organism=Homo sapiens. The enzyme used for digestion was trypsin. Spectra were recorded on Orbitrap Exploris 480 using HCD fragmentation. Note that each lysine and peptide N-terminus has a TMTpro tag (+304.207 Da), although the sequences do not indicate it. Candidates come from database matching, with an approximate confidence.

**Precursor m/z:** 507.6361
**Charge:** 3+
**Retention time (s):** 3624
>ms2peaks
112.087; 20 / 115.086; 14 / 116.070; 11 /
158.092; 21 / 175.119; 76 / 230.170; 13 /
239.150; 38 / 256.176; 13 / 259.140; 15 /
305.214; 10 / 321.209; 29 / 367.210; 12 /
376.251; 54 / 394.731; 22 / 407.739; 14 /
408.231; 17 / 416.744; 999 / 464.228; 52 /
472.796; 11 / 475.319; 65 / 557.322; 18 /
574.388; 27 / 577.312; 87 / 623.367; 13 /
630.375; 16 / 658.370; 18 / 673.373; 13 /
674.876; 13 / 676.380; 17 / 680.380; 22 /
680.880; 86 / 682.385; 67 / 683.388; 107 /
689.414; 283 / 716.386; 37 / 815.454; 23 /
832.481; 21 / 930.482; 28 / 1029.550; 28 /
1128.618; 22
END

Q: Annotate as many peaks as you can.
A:
imm R-NH3	112.087
y1-NH3	158.092
y1	175.119
internal VR	256.176
y2-NH3	259.140
intact tag	305.214
y6++	367.210
b1	376.251
y7-H2O++	407.739
y7-NH3++	408.231
y7++	416.744
y4	464.228
b6++	472.796
b2	475.319
b3	574.388
y5	577.312
b9++	623.367
b4	689.414
y6-NH3	716.386
y7-NH3	815.454
y7	832.481
y8-NH3	930.482
y9-NH3	1029.550
y10-NH3	1128.618

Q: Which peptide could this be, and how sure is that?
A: AVVDVRIGMTR
Confidence: secure, 99%
Other candidates: none

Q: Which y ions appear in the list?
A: y1, y4, y5, y6 and y7.

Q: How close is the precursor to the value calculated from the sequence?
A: The computed m/z is 507.6349; the error is therefore +2.3 ppm.